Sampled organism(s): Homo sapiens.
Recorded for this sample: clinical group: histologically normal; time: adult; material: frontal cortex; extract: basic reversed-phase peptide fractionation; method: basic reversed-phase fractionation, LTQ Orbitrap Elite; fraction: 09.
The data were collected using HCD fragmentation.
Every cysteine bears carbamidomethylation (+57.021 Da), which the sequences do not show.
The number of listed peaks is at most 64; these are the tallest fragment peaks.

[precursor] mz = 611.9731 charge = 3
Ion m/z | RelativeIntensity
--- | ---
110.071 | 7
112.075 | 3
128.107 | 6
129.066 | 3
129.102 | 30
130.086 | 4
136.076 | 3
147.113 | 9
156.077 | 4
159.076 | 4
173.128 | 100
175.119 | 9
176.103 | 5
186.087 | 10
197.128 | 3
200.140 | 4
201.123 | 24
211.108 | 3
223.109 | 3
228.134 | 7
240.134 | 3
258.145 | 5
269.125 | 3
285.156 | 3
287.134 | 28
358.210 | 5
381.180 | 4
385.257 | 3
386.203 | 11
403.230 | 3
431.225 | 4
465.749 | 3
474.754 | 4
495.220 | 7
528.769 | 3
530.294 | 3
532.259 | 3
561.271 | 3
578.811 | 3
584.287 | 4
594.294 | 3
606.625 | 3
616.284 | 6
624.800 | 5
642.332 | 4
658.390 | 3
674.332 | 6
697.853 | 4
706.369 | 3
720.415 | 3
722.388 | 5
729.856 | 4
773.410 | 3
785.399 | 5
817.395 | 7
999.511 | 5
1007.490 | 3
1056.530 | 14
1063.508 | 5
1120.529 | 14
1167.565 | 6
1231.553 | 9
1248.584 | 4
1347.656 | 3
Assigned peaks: 147.113 is y1; 381.180 is y3; 495.220 is y4; 594.294 is y5; 722.388 is y6; 1063.508 is y9; 532.259 is y9 2+; 1120.529 is y10; 1248.584 is y11; 624.800 is y11 2+; 1347.656 is y12; 674.332 is y12 2+; 817.395 is y15 2+; 201.123 is b2; 129.102 is y1-H2O; 130.086 is y1-NH3; 431.225 is y4-CH4SO; 530.294 is y5-CH4SO; 658.390 is y6-CH4SO; 773.410 is y7-CH4SO; 999.511 is y9-CH4SO; 1056.530 is y10-CH4SO; 1231.553 is y11-NH3; 616.284 is y11-NH3 2+; 642.332 is y12-CH4SO 2+; 785.399 is y15-CH4SO 2+; 173.128 is a2; 159.076 is internal-TG; 186.087 is internal-GQ; 200.140 is internal-QV-CO; 228.134 is internal-QV; 240.134 is internal-VTG-H2O; 258.145 is internal-VTG; 269.125 is internal-TGQ-H2O; 285.156 is internal-GQV; 287.134 is internal-TGQ; 386.203 is internal-VTGQ
Matches:
1) TVTGQVQGPEDKVNSM[+15.9949]K [near certain, 98%]
Mods: oxidation on M16
Elemental formula: C75H128N22O29S
Calculated monoisotopic mass: 1832.8938 Da
Error: +2.0 ppm
Share of listed intensity explained: 78%
Protein match: Acylphosphatase-2 (ACYP2, P14621)
Neutral mass: 1832.897 Da